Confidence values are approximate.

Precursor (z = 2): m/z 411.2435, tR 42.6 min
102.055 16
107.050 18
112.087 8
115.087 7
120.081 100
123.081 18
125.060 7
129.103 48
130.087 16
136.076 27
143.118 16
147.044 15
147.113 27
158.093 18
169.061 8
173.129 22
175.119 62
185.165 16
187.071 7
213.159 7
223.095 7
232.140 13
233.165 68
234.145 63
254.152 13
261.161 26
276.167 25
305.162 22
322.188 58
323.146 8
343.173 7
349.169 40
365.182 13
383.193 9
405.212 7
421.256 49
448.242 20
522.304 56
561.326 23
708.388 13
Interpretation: IFLVDSK, probability 0.99
Formula: C39H64N8O11; Calculated monoisotopic mass: 820.4695 Da; Mass error: +3.6 ppm; Intensity explained: 44%; Backbone bonds with an ion: 6 of 6; Protein match: Malic enzyme (PTTT1_LOCUS10536, A0A8J9T0Z8); Organism: Phaeodactylum tricornutum; Observed mass: 820.472 Da
Peak labels: 120.081 [immonium F], 129.103 [y1-H2O], 130.087 [y1-NH3], 147.113 [y1], 233.165 [a2], 234.145 [y2], 261.161 [b2], 349.169 [y3], 448.242 [y4], 561.326 [y5], 708.388 [y6]

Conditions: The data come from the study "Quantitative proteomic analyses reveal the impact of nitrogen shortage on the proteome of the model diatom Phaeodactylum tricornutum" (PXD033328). The sample under study is from Phaeodactylum tricornutum. Sample conditions: strain: Pt1 CCMP2561; material: cells; time: 7 days. Cleavage enzyme: trypsin. Fragmentation was carried out by HCD, with Q Exactive HF as the instrument.